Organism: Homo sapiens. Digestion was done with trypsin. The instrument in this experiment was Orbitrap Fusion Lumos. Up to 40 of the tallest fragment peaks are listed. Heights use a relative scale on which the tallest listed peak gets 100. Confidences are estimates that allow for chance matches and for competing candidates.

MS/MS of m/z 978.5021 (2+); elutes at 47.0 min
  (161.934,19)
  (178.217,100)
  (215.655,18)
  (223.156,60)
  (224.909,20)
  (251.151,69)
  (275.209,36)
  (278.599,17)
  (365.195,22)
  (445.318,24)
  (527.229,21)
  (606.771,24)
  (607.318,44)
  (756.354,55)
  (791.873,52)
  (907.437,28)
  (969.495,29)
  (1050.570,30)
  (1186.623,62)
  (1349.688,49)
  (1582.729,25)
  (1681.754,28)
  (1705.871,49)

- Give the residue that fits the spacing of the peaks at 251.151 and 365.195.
  The gap is 114.044, which matches asparagine (N), residue mass 114.043.

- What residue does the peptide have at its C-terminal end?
  Lysine, K.

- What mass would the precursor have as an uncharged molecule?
  1954.990 Da, which is the difference m/z − 1.00728 multiplied by 2.

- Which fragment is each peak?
  b2+ at 251.151 | y11+ at 1186.623 | a2+ at 223.156 | b13++ at 756.354 | b14++ at 791.873 | y12+ at 1349.688 | y15+ at 1705.871 | b5+ at 607.318 | y2+ at 275.209 | precursor-H2O++ at 969.495 | b7+ at 907.437 | b14+ at 1582.729 | b10++ at 606.771 | y4+ at 445.318 | b3+ at 365.195

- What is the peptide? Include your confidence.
  HLNLEYHSSMIADAVKK 99%

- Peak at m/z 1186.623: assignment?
  The annotation at m/z 1186.623 is y11+, which stands for the last 11 residues (HSSMIADAVKK), charge 1+.

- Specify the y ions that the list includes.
  y2, y4, y11, y12 and y15.

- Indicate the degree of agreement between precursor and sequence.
  Since the calculated m/z is 978.5040, the error works out to -2.0 ppm.

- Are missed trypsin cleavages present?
  Total missed: 1 (after K16).